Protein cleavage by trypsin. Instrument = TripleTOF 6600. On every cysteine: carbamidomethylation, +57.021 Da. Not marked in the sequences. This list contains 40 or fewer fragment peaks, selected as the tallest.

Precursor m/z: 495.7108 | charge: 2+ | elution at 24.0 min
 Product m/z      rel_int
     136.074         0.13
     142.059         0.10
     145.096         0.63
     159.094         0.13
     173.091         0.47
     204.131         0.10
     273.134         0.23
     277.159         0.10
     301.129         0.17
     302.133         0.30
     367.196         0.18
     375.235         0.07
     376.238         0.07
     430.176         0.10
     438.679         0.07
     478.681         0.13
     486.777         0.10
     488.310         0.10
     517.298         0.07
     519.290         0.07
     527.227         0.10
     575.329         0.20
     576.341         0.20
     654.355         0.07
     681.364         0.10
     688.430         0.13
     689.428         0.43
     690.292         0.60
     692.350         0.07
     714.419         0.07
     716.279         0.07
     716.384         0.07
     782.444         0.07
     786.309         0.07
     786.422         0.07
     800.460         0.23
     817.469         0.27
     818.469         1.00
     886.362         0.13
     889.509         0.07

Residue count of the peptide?
7 residues.

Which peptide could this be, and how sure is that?
NWYCYGK
Assignment confidence: 95%

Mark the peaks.
y5 (690.29), a2 (273.13), y3 (367.20), b2 (301.13), immonium Y (136.07), immonium W (159.09), y2 (204.13), y6-17(2+) (430.18), y4 (527.23)